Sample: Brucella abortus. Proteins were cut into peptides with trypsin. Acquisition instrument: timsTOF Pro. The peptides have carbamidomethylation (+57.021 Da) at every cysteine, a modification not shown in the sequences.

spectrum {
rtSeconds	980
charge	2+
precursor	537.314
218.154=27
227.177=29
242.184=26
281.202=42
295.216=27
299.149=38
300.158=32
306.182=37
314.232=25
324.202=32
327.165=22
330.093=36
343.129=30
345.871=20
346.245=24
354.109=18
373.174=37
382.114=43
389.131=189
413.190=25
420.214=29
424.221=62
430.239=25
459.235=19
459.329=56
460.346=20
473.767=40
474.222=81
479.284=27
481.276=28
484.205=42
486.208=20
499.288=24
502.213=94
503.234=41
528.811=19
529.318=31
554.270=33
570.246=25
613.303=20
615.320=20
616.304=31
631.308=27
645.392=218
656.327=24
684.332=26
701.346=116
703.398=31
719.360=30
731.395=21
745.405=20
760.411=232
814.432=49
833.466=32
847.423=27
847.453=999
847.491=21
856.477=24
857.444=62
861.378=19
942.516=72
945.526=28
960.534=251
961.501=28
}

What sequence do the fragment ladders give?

Precursor: m/z 537.314; charge: 2+; neutral mass: 1072.613 Da.

Starting from water plus a proton (19.018), the y series reads from the C-terminus:
y2 218.154: +199.136 = possibly A + K (order not shown)
y3 346.245: +128.091 = K
y4 459.329: +113.084 = L/I
y ion 645.392: +186.063 = possibly W, or A + D, or E + G (order not shown)
y ion 760.411: +115.019 = D
y ion 847.453: +87.042 = S
y ion 960.534: +113.081 = L/I
Delta (MH+ - last y): 113.09 = L/I

From a start of one proton (1.007), the b ions read from the N-terminal end:
b2 227.177: +226.170 = tentatively L/I + L/I
b ion 856.477: +629.300 = residues left unassigned
Between the last b ion and the whole peptide (MH+ - H2O): 199.13 = possibly A + K (order not shown)

Reading, N- to C-terminus: LLSD[gap 186.063]LK[gap 199.136] (unresolved stretches are given as masses). L stands for leucine or isoleucine, which have the same mass.

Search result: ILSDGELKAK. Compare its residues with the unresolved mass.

186.063 Da is GE, whose residues add up to 186.064.
199.136 Da is AK, whose residues add up to 199.132.
Peptide mass: 1072.613 Da (calculated).

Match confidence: firm, 99%
Peak identities: y8 at 847.453, y9 at 960.534, y7 at 760.411, y6 at 645.392, int SDGE at 389.131, y9-H2O at 942.516, y4 at 459.329, int LSDG at 373.174, int GEL at 300.158, b2 at 227.177, y2 at 218.154, int LK at 242.184, y3 at 346.245, b8 at 856.477